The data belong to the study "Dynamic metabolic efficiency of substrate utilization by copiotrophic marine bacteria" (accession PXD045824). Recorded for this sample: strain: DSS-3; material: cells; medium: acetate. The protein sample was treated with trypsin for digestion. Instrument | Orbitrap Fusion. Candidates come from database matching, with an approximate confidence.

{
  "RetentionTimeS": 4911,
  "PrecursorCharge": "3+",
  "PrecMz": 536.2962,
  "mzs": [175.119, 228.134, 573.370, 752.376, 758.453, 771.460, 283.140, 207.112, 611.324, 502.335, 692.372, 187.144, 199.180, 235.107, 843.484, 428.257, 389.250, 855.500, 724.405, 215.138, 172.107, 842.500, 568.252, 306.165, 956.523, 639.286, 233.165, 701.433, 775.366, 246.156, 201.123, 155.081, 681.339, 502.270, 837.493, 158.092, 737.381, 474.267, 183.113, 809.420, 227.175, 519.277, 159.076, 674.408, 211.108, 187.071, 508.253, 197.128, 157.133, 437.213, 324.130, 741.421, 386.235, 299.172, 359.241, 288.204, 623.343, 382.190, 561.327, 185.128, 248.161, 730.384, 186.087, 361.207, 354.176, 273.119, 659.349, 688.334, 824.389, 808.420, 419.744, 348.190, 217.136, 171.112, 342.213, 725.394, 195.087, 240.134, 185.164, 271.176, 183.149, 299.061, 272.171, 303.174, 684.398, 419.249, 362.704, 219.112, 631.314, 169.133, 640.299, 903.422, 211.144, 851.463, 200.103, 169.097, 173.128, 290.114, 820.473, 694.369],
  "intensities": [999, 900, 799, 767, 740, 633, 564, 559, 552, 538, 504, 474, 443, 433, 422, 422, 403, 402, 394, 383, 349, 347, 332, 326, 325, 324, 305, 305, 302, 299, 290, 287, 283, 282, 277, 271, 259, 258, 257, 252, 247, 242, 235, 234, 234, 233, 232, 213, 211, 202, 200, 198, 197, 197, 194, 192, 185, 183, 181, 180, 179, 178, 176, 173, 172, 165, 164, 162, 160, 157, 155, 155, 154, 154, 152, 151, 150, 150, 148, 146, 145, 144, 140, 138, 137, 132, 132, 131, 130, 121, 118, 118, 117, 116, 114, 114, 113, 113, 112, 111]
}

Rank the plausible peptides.
IMHGELAPGQALTLR, 0.99

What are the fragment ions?
| m/z | ion |
|---|---|
| 158.09 | y1-NH3 |
| 175.12 | y1 |
| 211.11 | b4-H2O++ |
| 217.14 | a2 |
| 271.18 | y2-NH3 |
| 283.14 | int. PGQ |
| 288.20 | y2 |
| 324.13 | int. HGE |
| 342.21 | y6-H2O++ |
| 354.18 | int. APGQ |
| 382.19 | b3 |
| 389.25 | y3 |
| 419.25 | y8-H2O++ |
| 419.74 | y8-NH3++ |
| 428.26 | y8++ |
| 437.21 | int. HGEL |
| 502.34 | y4 |
| 568.25 | b5 |
| 573.37 | y5 |
| 681.34 | b6 |
| 684.40 | y6-NH3 |
| 701.43 | y6 |
| 741.42 | y7-NH3 |
| 752.38 | b7 |
| 758.45 | y7 |
| 837.49 | y8-H2O |
| 855.50 | y8 |
Further peaks fit a co-eluting peptide: INAPLSIVDK (2+, m/z 535.32): b2 228.13, b3 299.17, y3 361.21, y5 561.33, y6 674.41, y7 771.46, y8 842.50